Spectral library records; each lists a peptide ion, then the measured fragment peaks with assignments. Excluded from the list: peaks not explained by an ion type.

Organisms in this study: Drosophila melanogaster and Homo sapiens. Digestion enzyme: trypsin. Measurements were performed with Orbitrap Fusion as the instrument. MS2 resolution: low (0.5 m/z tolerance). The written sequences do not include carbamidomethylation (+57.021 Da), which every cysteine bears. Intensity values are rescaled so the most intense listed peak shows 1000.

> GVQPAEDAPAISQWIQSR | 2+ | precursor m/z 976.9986
129.1 (604) a2
156.9 (216) b2
175.0 (257) y1
285.1 (478) b3
390.1 (301) y3
582.2 (160) b6
768.2 (160) b8
834.9 (719) y15++
904.4 (611) y7
905.3 (207) y7 iso1
968.2 (241) precursor-H2O++
1017.3 (186) y8
1185.5 (1000) y10
1186.6 (541) y10 iso1
Confidence in the match: 0.99